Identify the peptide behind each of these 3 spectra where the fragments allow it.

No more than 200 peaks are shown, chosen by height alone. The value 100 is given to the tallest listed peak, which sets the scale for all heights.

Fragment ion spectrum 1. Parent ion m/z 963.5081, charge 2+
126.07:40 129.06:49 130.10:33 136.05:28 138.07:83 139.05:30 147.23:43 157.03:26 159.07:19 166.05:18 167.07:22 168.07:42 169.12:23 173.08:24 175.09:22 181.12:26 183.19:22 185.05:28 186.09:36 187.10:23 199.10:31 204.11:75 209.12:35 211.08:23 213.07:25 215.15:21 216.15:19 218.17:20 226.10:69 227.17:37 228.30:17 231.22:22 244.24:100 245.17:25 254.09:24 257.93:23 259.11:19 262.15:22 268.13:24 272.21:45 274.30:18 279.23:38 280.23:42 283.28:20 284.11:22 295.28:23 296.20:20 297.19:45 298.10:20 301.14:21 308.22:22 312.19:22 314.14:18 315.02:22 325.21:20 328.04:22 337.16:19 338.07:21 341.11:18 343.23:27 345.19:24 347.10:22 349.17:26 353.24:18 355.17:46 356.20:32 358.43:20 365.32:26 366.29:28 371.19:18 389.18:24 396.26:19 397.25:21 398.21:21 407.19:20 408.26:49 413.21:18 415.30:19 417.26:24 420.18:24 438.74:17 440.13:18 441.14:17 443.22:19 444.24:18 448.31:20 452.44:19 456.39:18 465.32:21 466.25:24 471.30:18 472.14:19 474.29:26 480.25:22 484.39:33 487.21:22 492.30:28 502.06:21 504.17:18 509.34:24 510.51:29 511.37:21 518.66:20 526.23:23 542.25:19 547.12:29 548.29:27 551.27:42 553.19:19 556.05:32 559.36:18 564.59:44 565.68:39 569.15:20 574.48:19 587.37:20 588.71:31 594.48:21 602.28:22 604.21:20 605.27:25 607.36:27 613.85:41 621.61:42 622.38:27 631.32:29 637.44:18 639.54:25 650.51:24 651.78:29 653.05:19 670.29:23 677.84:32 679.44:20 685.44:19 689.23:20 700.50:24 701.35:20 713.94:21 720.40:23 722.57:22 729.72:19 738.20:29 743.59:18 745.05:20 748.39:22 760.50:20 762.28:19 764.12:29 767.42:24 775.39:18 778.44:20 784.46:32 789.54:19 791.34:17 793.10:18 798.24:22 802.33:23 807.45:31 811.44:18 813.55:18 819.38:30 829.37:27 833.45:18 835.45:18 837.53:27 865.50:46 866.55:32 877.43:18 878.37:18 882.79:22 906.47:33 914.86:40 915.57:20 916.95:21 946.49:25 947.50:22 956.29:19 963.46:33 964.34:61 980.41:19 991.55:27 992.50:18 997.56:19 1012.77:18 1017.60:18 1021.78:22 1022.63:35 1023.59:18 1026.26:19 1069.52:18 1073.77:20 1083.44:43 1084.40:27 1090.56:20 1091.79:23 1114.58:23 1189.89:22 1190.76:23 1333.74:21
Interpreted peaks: y2 at 244.24; b2 at 226.10; b4-NH3 at 408.26; y1-H2O at 129.06; b3 at 297.19; y1 at 147.23; b3-NH3 at 280.23; b12-H3PO4^2 at 621.61; prec-H3PO4^2 at 914.86; b3-H2O at 279.23; b2-NH3 at 209.12; b13-H3PO4^2 at 677.84; b8-H3PO4 at 807.45; y7 at 837.53; b10-H3PO4 at 991.55; y4 at 474.29; b6 at 639.54; y6 at 700.50; b5-NH3 at 509.34; b5 at 526.23; b7-H2O at 720.40; a4 at 397.25; y10-H3PO4 at 1090.56; y5 at 587.37; b4-H2O at 407.19; b10-H3PO4+i at 992.50
Interpretation: KPAQTLVS(+79.97)PSHLLTEPK
Certainty: 0.95
From protein: Coiled-coil and C2 domain-containing protein 1B (Cc2d1b, Q8BRN9)
Species: Mus musculus

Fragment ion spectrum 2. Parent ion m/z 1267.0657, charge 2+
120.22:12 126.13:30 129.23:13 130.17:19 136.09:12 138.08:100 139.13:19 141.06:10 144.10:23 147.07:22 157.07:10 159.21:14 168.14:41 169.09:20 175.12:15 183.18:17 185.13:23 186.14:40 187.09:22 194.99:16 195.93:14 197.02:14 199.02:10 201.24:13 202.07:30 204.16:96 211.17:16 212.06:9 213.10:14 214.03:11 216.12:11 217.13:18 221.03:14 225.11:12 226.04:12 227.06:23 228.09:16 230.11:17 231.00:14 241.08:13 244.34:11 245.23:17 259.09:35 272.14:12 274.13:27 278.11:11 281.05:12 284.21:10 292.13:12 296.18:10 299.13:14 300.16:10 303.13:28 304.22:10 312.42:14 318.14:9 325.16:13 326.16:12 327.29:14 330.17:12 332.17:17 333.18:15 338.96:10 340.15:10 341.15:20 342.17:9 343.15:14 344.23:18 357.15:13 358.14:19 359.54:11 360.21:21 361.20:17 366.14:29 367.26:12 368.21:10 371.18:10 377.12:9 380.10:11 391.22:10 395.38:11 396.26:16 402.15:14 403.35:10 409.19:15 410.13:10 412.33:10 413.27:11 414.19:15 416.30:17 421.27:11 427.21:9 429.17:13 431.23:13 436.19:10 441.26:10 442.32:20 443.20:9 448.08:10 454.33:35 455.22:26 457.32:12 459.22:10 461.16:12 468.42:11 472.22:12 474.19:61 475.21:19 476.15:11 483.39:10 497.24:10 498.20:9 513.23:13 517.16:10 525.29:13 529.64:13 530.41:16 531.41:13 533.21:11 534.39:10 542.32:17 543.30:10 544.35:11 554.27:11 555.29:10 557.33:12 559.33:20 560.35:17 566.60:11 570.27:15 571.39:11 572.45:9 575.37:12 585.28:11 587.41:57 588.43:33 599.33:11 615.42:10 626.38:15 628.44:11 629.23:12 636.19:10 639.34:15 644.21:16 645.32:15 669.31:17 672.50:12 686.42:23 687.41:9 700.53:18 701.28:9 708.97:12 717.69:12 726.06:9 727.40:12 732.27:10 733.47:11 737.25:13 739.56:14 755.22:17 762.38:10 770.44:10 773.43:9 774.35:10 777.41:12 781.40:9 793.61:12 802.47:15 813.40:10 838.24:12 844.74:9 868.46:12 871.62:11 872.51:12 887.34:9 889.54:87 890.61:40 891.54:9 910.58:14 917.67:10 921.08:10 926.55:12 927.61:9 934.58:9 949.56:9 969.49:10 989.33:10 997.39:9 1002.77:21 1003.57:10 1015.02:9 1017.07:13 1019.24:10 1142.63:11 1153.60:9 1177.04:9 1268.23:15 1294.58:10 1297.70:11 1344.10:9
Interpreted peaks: y2 at 204.16; y8 at 889.54; y2-H2O at 186.14; y8+i at 890.61; b3 at 259.09; b2 at 202.07; y3 at 303.13; y1 at 147.07; y4 at 416.30; y5 at 530.41; y6 at 645.32; b5-NH3 at 414.19; b3-H2O at 241.08; b5 at 431.23; b4 at 330.17; y12-H3PO4 at 1297.70
Interpretation: NSGATFTEGSWS(+79.97)PELPFDNIVGK
Certainty: 0.90
From protein: Adenylate cyclase type 8 (Adcy8, P97490)
Species: Mus musculus

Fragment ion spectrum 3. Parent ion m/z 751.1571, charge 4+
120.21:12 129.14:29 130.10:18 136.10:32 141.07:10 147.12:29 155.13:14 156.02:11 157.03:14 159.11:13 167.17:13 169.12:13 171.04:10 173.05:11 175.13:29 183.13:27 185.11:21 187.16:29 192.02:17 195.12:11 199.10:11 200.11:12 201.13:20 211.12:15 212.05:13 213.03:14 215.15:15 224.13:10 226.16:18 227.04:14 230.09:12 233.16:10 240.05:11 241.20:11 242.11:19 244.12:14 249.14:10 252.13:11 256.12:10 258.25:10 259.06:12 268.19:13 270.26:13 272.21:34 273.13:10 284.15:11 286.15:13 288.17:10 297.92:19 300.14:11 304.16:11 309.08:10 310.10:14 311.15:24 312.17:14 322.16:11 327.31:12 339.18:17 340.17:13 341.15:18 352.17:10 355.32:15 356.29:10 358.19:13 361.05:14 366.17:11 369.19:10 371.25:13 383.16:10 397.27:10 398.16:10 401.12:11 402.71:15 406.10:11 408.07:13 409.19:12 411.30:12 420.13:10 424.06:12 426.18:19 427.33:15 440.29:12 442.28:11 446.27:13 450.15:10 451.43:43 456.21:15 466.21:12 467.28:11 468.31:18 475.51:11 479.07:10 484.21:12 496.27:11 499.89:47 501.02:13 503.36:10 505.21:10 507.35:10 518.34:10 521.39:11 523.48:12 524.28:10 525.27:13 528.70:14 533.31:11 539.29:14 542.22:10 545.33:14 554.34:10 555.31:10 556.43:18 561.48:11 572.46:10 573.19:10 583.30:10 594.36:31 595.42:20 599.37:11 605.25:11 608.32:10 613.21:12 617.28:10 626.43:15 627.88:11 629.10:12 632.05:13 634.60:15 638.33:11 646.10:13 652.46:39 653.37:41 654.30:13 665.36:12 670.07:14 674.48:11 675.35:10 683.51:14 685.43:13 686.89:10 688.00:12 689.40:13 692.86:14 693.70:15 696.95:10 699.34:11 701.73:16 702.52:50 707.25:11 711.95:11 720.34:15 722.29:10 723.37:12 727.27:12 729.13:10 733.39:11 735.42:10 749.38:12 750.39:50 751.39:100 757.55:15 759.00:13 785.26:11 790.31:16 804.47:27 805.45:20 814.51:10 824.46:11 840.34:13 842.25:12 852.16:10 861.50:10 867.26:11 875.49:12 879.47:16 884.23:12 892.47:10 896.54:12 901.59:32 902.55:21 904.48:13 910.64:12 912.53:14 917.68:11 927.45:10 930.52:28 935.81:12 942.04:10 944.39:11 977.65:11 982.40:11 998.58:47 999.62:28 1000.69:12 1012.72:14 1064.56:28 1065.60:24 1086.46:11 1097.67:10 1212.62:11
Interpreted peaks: no assignments
Interpretation: none found

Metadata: Sample: Mus musculus. MS used: Orbitrap Fusion Lumos. Fragments were measured at unit resolution, so match them within 0.5 m/z.